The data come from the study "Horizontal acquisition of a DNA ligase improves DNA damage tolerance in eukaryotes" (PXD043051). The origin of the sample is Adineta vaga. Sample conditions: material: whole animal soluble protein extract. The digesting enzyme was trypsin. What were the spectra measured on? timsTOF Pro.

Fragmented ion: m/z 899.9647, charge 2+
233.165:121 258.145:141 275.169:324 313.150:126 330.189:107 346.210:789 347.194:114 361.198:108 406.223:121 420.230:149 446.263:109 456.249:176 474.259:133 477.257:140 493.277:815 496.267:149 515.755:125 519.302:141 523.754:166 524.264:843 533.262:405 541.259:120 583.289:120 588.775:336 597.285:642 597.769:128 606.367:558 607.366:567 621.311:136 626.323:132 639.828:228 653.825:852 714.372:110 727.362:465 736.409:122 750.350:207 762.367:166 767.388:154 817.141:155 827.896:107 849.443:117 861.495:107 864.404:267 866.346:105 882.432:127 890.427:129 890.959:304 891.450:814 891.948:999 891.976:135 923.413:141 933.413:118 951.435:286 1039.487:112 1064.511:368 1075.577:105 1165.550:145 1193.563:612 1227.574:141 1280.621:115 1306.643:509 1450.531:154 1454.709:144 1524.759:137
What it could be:
- RFGYPENSIELFAQK (confident)
Chemical formula: C83H123N21O24; Calculated monoisotopic mass: 1797.9050 Da; Bonds covered: 11 of 14; Precursor neutral mass: 1797.915 Da; Residues whose order the peaks leave open: R1-G3, Q14-K15
Peaks accounted for: 891.948 [prec-NH3 2+ 13C]; 653.825 [b11 2+]; 524.264 [b4]; 493.277 [y4]; 891.450 [prec-NH3 2+]; 346.210 [y3]; 597.285 [b10 2+]; 1193.563 [b10]; 606.367 [y5]; 1306.643 [b11]; 727.362 [b12 2+]; 1064.511 [b9]; 588.775 [b10-NH3 2+]; 275.169 [y2]; 890.959 [prec-H2O 2+]; 951.435 [b8]; 864.404 [b7]; 750.350 [b6]; 523.754 [b9-H2O 2+]; 496.267 [a4]; 258.145 [y2-NH3]; 1524.759 [b13]; 621.311 [b5]; 933.413 [b8-H2O]; 361.198 [b3]